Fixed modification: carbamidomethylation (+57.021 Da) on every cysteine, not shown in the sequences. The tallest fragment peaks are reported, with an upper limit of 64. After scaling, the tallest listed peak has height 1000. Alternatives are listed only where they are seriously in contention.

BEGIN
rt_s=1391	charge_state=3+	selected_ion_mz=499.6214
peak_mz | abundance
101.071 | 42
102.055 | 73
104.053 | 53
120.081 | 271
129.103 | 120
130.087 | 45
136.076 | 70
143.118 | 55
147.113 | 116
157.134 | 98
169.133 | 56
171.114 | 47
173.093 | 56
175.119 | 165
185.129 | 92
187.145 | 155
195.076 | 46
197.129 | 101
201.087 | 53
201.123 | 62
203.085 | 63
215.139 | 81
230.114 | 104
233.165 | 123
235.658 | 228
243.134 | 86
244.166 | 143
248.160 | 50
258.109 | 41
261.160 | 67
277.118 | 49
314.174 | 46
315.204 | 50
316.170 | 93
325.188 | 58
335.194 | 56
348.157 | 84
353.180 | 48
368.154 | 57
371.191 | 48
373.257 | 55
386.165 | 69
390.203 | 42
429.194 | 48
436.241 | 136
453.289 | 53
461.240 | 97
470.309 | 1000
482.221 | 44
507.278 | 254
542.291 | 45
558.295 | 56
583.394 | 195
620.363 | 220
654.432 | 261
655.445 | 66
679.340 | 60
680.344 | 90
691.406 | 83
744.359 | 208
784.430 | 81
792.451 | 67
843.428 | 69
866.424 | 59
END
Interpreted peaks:
175.119  y1
373.257  y3
470.309  y4
235.658  y4++
583.394  y5
654.432  y6
203.085  b2
316.170  b3
558.295  b5
744.359  b7
843.428  b8
453.289  y4-NH3
314.174  internal-LEA
102.055  immonium E
104.053  immonium M
Peptide: MALLEADVALPVVR, probability 99%
Modifications: none | Elemental formula: C67H117N17O19S | Bond coverage: 9 of 13 | Species: Vibrio cholerae | Observed mass: 1495.842 Da

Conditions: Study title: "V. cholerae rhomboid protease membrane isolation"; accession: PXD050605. Species sampled: Vibrio cholerae O1 biovar El Tor str. N16961. Recorded for this sample: strain: N16961; material: membrane fraction; fraction: gel band 10. The protein sample was treated with trypsin for digestion. Spectra were acquired on Orbitrap Fusion Lumos.